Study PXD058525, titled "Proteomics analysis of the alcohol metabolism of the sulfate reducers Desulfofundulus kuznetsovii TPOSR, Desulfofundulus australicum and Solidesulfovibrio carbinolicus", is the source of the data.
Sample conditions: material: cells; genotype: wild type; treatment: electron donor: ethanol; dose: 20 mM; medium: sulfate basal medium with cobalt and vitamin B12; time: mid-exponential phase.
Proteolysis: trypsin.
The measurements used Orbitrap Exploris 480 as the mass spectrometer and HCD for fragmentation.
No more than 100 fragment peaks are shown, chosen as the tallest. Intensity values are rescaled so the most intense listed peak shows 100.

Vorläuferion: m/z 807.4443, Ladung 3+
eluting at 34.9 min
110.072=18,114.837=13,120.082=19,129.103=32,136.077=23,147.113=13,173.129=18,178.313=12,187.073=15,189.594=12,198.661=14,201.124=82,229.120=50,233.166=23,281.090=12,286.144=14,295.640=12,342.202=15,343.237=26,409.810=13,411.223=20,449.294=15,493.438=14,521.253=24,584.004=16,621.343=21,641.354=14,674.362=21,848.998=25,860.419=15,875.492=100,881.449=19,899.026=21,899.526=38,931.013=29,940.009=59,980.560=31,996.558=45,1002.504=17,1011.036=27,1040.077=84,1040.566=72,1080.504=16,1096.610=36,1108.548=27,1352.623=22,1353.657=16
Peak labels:
110.072	H immonium
120.082	F immonium
129.103	y1-H2O+
147.113	y1+
201.124	a2+
229.120	b2+
342.202	b3+
411.223	b4-H2O+
875.492	y15++
931.013	y16-H2O++
940.009	y16++
996.558	y17++
1040.077	y18++
1096.610	y19++
Leading candidate: DILSIEPEELHQRVPLFIGSK
Reliability: very likely
Not ruled out: -
Mods: none | Molecular formula: C110H178N28O33 | Theoretical neutral mass: 2419.3111 Da | Precursor mass error: -0.0 ppm | From protein: Fructose-1,6-bisphosphatase class 1 (fbp, A0A4P6HQT0) | Neutral mass: 2419.311 Da